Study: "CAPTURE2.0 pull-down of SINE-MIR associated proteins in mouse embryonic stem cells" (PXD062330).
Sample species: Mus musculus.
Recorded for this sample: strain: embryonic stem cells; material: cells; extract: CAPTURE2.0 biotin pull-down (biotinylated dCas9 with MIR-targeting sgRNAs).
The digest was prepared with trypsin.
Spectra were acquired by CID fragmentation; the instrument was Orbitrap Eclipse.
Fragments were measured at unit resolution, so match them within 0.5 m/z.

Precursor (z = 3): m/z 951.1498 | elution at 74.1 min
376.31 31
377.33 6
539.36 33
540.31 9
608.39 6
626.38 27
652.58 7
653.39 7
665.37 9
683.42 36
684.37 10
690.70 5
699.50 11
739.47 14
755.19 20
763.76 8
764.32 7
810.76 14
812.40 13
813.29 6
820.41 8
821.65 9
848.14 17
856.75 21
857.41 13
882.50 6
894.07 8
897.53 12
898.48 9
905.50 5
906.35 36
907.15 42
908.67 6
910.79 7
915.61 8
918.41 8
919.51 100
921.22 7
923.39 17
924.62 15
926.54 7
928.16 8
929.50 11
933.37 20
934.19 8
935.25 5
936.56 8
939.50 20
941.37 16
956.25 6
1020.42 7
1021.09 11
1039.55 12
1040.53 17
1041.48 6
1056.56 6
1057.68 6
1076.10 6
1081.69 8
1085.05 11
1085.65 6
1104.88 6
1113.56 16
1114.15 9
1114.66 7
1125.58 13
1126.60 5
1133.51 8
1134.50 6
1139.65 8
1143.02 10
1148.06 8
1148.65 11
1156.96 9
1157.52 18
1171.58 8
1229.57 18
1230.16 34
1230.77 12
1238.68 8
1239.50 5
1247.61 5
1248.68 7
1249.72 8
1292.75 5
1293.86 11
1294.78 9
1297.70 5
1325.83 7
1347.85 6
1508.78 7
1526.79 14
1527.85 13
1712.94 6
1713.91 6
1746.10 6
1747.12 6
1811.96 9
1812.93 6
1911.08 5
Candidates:
* (tmt)-PAEVLAEGEGNTEWVVEEGSYK(tmt): 99%
Modified residues: a TMT 6/10/11-plex tag on the N-terminus and a TMT 6/10/11-plex tag on K22
Chemical formula: C121[13C]8H197N27[15N]2O43
Explained intensity: 55%
Backbone bonds with an ion: 12 of 21
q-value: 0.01
Neutral mass: 2850.428 Da
Order not shown by the fragments: P1-L5, A6-E7, G8-E9, G10-T12, G19-S20
Annotation: 376.31 = y1 +K(tmt); 539.36 = y2 +Y; 683.42 = y4 +GS; 812.40 = y5 +E; 941.37 = y6 +E; 1040.53 = y7 +V; 1139.65 = y8 +V; 1325.83 = y9 +W; 739.47 = b5; 939.50 = b7 +AE; 1125.58 = b9 +GE; 699.50 = b12^2+ +GNT; 1526.79 = b13 +E; 763.76 = b13^2+; 1712.94 = b14 +W; 856.75 = b14^2+; 1811.96 = b15 +V; 906.35 = b15^2+; 1911.08 = b16 +V; 956.25 = b16^2+; 1085.05 = b18^2+ +EE; 1157.52 = b20^2+ +GS; 1238.68 = b21^2+ +Y; 665.37 = y4-H2O; 923.39 = y6-H2O; 919.51 = y14-H2O^2+; 1508.78 = b13-H2O; 848.14 = b14-H2O^2+; 897.53 = b15-H2O^2+; 1076.10 = b18-H2O^2+; 1148.06 = b20-H2O^2+; 1229.57 = b21-H2O^2+; 626.38 = y3 or b4; 1113.56 = y18^2+ or b19^2+; 377.33 = y1 isotope; 540.31 = y2 isotope; 684.37 = y4 isotope; 813.29 = y5 isotope; 1041.48 = y7 isotope; 1126.60 = b9 isotope; 1527.85 = b13 isotope; 1713.91 = b14 isotope; 1812.93 = b15 isotope